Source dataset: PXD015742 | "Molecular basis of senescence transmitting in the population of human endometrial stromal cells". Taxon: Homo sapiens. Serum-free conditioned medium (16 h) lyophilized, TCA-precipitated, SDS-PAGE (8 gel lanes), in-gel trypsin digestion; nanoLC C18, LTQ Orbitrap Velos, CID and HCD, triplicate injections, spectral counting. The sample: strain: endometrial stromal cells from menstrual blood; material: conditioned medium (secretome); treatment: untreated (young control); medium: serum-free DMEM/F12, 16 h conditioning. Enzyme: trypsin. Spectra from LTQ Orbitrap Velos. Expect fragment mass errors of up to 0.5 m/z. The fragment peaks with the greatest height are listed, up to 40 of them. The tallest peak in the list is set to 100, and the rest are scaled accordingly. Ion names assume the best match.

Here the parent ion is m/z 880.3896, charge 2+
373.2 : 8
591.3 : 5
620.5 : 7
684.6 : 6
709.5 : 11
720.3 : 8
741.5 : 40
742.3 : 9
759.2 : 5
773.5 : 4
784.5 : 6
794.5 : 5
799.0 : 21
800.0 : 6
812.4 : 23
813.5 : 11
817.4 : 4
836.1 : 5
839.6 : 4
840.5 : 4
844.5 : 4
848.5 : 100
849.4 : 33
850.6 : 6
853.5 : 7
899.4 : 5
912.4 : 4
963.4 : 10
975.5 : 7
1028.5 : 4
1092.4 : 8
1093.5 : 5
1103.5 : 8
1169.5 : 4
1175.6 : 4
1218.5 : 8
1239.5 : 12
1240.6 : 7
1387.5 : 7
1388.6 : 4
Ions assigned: 373.2 y3, 591.3 y5, 720.3 y6, 848.5 y7, 963.4 y8, 1092.4 y9, 1239.5 y10, 620.5 y10++, 741.5 y12++, 799.0 y13++, 912.4 b7, 1169.5 b9, 1387.5 b11, 849.4 y7 13C, 1093.5 y9 13C, 1240.6 y10 13C, 1388.6 b11 13C
Peptide call: YDIEFEDKEM(+15.99)APEK
Estimated confidence: almost certain
Calculated mass: 1758.7658 Da | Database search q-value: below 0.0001